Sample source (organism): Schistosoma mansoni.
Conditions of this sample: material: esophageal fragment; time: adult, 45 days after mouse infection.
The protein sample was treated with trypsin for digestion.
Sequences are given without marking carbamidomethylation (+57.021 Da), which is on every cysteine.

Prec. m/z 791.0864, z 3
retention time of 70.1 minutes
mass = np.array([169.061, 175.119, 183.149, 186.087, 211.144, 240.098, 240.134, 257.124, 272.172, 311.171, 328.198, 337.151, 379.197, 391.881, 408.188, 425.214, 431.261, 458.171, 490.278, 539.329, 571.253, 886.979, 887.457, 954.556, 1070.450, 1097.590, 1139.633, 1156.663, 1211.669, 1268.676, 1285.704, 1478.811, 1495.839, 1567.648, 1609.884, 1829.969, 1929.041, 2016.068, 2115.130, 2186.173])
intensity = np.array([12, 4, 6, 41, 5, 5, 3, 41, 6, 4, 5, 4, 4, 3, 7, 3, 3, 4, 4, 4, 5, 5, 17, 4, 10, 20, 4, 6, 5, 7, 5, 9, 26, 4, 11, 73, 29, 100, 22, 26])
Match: GQAVSVGYNPIENAMLVLSRPR
Conf.: high, 90%
PTMs: none; Molecular formula: C103H171N31O31S; Calculated monoisotopic mass: 2370.2478 Da; Mass error: -4.4 ppm; Bond coverage: 12 of 21; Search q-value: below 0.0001; Source protein: Coatomer subunit alpha (A0A5K4F234); Observed mass: 2370.237 Da; Stretches of unproven order: G1-Q2, P10-I11, N13-R20
Ions assigned: y18 (2016.068), y16 (1829.969), b2 (186.087), b3 (257.124), y17 (1929.041), y13 (1495.839), y20 (2186.173), y19 (2115.130), b2-NH3 (169.061), y14 (1609.884), y13-NH3 (1478.811), y11-NH3 (1268.676), y10 (1156.663), PI-CO internal (183.149), y2 (272.172), PI internal (211.144), y15++ (886.979), y11 (1285.704), b3-NH3 (240.098), y10-NH3 (1139.633), y1 (175.119), y8-NH3 (954.556), b5-H2O (425.214)
Likely interfering peptide: SKYPLITGSLVLPIPHYPAFR, charge 3, m/z 790.45; its peaks: b3 (379.197), y4 (490.278), y7 (887.457), y9 (1097.590)